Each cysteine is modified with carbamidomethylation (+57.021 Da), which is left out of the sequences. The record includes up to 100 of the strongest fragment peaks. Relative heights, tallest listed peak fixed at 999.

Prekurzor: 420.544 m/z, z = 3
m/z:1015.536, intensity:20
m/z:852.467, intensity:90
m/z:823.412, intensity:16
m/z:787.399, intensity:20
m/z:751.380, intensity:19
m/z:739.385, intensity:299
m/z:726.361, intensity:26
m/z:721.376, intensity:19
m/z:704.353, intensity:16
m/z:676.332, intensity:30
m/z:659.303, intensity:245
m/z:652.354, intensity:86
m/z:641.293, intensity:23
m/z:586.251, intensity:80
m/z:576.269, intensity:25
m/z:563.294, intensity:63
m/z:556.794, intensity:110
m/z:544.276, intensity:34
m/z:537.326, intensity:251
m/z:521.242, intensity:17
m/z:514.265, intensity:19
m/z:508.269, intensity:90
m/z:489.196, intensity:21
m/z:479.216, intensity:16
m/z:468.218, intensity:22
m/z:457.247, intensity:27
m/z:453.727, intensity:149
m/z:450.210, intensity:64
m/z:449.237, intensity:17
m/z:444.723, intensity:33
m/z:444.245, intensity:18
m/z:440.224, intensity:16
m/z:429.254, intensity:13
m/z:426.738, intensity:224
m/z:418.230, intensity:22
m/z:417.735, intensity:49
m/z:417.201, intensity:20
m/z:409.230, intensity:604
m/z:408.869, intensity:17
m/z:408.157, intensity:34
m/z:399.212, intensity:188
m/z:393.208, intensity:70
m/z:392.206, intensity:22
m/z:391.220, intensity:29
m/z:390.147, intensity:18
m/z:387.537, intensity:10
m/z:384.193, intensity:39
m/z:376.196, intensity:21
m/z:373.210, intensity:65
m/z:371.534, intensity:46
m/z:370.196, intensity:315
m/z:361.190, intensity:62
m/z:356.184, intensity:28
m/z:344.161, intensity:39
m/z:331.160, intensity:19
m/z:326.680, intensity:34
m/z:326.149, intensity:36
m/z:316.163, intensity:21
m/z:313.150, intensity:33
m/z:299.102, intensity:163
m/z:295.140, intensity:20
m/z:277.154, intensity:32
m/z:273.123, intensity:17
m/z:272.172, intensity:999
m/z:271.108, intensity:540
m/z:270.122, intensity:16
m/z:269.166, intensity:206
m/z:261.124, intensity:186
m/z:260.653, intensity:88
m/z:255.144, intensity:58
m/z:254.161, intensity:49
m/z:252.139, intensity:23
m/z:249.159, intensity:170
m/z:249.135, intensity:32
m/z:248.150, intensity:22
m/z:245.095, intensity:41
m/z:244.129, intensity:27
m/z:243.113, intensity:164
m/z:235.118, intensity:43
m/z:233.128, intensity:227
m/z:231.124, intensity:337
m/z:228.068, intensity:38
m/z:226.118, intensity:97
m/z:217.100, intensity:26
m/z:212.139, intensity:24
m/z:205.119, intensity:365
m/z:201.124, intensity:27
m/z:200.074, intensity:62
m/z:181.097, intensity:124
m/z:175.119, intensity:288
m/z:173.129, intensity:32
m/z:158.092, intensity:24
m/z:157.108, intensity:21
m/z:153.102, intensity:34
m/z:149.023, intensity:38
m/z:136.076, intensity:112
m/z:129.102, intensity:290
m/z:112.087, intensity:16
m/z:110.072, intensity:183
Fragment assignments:
- 175.119: y1 +R
- 272.172: y2 +P
- 409.230: y3 +H
- 205.119: y3^2
- 537.326: y4 +K
- 269.166: y4^2
- 652.354: y5 +D
- 326.680: y5^2
- 739.385: y6 +S
- 370.196: y6^2
- 852.467: y7 +I
- 426.738: y7^2
- 1015.536: y8 +Y
- 508.269: y8^2
- 556.794: y9^2 +P
- 371.534: y9^3
- 245.095: b2 +M[Oxidation]P
- 408.157: b3 +Y
- 521.242: b4 +I
- 157.108: y1-H2O
- 158.092: y1-NH3
- 254.161: y2-H2O
- 255.144: y2-NH3
- 391.220: y3-H2O
- 392.206: y3-NH3
- 260.653: y4-NH3^2
- 721.376: y6-H2O
- 361.190: y6-H2O^2
- 417.735: y7-H2O^2
- 181.097: b2-CH4SO
- 344.161: b3-CH4SO
- 390.147: b3-H2O
- 457.247: b4-CH4SO
- 544.276: b5-CH4SO
- 659.303: b6-CH4SO
- 787.399: b7-CH4SO
- 417.201: b7-H2O^2
- 217.100: a2
- 399.212: prec-CH4SO^3
- 173.129: internal IS-CO
- 201.124: internal IS
- 233.128: internal PY-CO
- 235.118: internal HP
- 244.129: internal DK
- 249.159: internal YI-CO
- 261.124: internal PY
- 277.154: internal YI
- 313.150: internal SDK-H2O
- 331.160: internal SDK
- 444.245: internal ISDK
- 468.218: internal SDKH
- 479.216: internal YISD
- 576.269: internal PYISD
- 110.072: imm. H
- 112.087: imm. R-NH3
- 136.076: imm. Y
Candidates:
#1 M[Oxidation]PYISDKHPR, secure, 99%
Modifications: oxidation on M1; Formula: C55H86N16O16S; Matched intensity: 69%; Protein match: Kelch-like protein 20 (KLHL20, Q9Y2M5); Position in protein: 43-52; Order taken from the database: none

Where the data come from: Species sampled: Homo sapiens. Proteins were digested with trypsin. Fragmentation was done with HCD.